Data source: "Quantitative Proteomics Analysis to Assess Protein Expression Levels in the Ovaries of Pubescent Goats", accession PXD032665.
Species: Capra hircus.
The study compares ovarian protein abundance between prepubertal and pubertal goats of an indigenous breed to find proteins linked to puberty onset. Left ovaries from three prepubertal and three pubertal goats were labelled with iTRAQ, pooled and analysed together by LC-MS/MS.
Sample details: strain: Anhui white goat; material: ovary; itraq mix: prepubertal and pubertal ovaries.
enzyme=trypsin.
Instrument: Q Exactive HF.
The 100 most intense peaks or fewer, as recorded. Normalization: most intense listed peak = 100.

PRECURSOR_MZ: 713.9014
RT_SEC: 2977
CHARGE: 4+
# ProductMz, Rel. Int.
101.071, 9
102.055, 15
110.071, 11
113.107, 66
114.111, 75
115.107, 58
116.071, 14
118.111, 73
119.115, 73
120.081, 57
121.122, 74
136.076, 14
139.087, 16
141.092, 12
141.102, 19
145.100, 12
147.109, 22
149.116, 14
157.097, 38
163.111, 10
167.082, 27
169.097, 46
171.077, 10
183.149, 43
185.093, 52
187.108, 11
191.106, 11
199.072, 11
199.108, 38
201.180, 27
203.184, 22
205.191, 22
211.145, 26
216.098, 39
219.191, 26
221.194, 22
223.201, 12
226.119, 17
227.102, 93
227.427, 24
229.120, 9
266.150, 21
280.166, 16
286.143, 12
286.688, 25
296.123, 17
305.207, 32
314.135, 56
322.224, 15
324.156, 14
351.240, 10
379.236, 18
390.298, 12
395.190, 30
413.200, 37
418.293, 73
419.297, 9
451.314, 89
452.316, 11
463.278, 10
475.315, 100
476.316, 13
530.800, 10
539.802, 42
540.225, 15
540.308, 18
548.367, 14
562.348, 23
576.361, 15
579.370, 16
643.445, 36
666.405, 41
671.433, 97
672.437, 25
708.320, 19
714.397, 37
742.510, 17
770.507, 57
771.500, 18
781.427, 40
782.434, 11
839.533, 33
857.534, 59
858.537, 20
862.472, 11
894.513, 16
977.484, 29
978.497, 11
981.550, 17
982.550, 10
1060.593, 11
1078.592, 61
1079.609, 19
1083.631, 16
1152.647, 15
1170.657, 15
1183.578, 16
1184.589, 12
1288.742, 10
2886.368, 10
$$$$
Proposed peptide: [iTRAQ8plex]-LGPVVSPESPEPAPLPSLDSQK[iTRAQ8plex] (confidence 99%)
Chemical formula: C114[13C]14H210N30[15N]2O40 | Calculated mass: 2851.5792 Da | Mass error: -1.0 ppm | Share of listed intensity explained: 57% | Bonds covered: 15 of 21 | From protein: Chromosome alignment-maintaining phosphoprotein 1 (CHAMP1, A0A452F646) | Species: Capra hircus | Observed mass: 2851.576 Da | Residues the ladder does not order: P3-V4, P7-E8, P10-A13, P14-L15
Fragment assignments: {"451.31": "y1+", "579.37": "y2+", "666.41": "y3+", "781.43": "y4+", "894.51": "y5+", "981.55": "y6+", "1078.59": "y7+", "539.80": "y7++", "1288.74": "y9+", "418.29": "b1+", "475.32": "b2+", "671.43": "b4+", "770.51": "b5+", "857.53": "b6+", "1083.63": "b8+", "1170.66": "b9+", "562.35": "y2-NH3+", "1060.59": "y7-H2O+", "530.80": "y7-H2O++", "839.53": "b6-H2O+", "1152.65": "b9-H2O+", "390.30": "a1+", "742.51": "a5+", "266.15": "int. PAP", "296.12": "int. SPE-H2O", "314.14": "int. SPE", "395.19": "int. PEPA", "413.20": "int. VSPE", "540.23": "int. PESPE", "101.07": "imm(Q)", "102.06": "imm(E)", "113.11": "tag reporter", "114.11": "tag reporter", "115.11": "tag reporter", "118.11": "tag reporter", "119.12": "tag reporter", "121.12": "tag reporter", "419.30": "b1+ isotope", "452.32": "y1+ isotope", "476.32": "b2+ isotope", "540.31": "y7++ isotope", "672.44": "b4+ isotope", "782.43": "y4+ isotope", "858.54": "b6+ isotope", "982.55": "y6+ isotope"}